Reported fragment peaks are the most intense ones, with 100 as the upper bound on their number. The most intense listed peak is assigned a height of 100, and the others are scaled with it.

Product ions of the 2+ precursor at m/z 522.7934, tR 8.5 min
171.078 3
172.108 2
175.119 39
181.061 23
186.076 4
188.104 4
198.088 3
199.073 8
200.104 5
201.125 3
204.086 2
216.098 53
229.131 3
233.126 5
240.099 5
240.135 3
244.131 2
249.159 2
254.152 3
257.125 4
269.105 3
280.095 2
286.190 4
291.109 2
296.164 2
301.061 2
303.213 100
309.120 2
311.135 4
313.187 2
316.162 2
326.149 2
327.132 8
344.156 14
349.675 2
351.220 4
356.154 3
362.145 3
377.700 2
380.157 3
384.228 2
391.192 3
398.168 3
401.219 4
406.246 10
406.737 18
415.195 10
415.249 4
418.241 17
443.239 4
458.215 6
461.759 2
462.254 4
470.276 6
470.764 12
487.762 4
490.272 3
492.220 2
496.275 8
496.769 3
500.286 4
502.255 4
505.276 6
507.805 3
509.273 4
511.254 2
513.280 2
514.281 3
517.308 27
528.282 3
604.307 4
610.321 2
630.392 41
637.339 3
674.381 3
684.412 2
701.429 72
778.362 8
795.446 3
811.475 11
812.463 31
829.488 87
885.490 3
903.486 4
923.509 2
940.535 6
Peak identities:
int QA-CO	172.108
y1	175.119
a2	188.104
b2-H2O	198.088
b2-NH3	199.073
int QA	200.104
b2	216.098
int QQ-CO	229.131
int DK	244.131
int QQ	257.125
y2-NH3	286.190
y2	303.213
int QAL	313.187
a3	316.162
b3-H2O	326.149
b3-NH3	327.132
b3	344.156
y6++	351.220
b4-NH3	398.168
y3-NH3	401.219
y7-H2O++	406.246
y7-NH3++	406.737
b4	415.195
y7++	415.249
y3	418.241
y8-H2O++	470.276
y8-NH3++	470.764
y4-NH3	500.286
b5-NH3	511.254
prec-NH3++	514.281
y4	517.308
b5	528.282
b6-NH3	610.321
y5	630.392
y6-NH3	684.412
y6	701.429
y7-H2O	811.475
y7-NH3	812.463
y7	829.488
Leading candidate: SQQALVDKR - 99%
Modified residues: none
Error: -0.1 ppm
Matched intensity: 78%
Bond coverage: 7 of 8

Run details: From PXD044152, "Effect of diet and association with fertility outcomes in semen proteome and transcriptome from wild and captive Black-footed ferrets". Taxonomy: Mustela nigripes. Semen pellets lysed in RIPA buffer with protease/phosphatase inhibitors; S-Trap tryptic digestion; C18 nanoLC (60 min) on Orbitrap Exploris 480, data-dependent top-30 HCD acquisition; label-free quantification with MSFragger/IonQuant. Recorded for this sample: material: semen (pooled by diet group); method: C18 nanoLC 60 min, Orbitrap Exploris 480, data-dependent acquisition. The enzyme used for digestion was trypsin.